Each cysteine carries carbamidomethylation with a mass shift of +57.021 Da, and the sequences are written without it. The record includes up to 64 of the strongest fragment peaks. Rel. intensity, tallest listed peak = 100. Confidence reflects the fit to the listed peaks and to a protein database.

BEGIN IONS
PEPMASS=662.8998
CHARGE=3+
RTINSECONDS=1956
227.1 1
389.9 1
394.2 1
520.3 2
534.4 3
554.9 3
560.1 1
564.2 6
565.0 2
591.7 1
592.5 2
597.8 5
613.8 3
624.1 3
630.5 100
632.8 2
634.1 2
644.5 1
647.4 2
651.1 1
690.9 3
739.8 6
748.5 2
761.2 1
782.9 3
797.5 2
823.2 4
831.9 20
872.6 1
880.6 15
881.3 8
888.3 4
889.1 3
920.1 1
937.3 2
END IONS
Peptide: ILS[Phospho]DS[Phospho]EDCEEKCGER
ID confidence: 99%
Mods: phosphorylation on S3 and phosphorylation on S5
Molecular formula: C70H117N21O38P2S2
Monoisotopic mass: 1985.6785 Da
Precursor error: -0.5 ppm
Matched intensity: 72%
Bonds covered: 4 of 14
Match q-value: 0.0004
From protein: Bromodomain and WD repeat-containing protein 1 (Brwd1, Q921C3)
Organism: Mus musculus
Observed mass: 1985.678 Da
Peak annotations: 534.4 [y8 2+] | 630.5 [prec-H3PO4 3+] | 647.4 [y10-H2O 2+] | 690.9 [y11-H3PO4 2+] | 739.8 [y11 2+] | 831.9 [y13-H3PO4 2+] | 880.6 [y13 2+] | 888.3 [y14-H3PO4 2+] | 937.3 [y14 2+]

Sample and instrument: Species: Mus musculus. Enzymatic digestion was performed using trypsin. Instrument: LTQ Orbitrap, CID. Expect fragment mass errors of up to 0.5 m/z.